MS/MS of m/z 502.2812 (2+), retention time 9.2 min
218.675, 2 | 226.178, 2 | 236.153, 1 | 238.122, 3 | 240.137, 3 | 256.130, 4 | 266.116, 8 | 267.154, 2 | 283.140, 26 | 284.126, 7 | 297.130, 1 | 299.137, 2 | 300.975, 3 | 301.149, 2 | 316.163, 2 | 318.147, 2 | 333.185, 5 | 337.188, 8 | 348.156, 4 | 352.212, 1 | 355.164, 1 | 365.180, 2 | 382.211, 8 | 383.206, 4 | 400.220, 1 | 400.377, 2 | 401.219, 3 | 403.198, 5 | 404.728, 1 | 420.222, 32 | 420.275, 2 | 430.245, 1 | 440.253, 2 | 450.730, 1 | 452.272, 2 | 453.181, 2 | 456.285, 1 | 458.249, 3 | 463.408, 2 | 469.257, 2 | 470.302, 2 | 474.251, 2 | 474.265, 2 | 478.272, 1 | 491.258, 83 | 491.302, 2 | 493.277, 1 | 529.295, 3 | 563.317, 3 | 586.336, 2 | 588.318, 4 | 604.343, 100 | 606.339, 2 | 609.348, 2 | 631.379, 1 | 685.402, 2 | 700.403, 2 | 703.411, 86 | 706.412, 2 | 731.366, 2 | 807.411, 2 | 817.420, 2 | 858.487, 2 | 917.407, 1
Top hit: EK[+43.0058]VLASSAR, probability 70% or [+43.0058]-EKVLASSAR, probability 20%
The site of the modification is ambiguous.
Measured neutral mass: 1002.548 Da
Identified fragments (best match): 333.19: y3; 420.22: y4; 491.26: y5; 604.34: y6; 703.41: y7; 352.21: y7 2+; 301.15: b2; 400.22: b3; 316.16: y3-NH3; 403.20: y4-NH3; 586.34: y6-H2O; 685.40: y7-H2O; 283.14: b2-H2O; 284.13: b2-NH3; 382.21: b3-H2O; 493.28: precursor-H2O 2+

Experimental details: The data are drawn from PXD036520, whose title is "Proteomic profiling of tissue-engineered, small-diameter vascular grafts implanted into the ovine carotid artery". Taxon: Ovis aries. Cleavage enzyme: trypsin. The mass spectrometer used for acquisition was timsTOF Pro.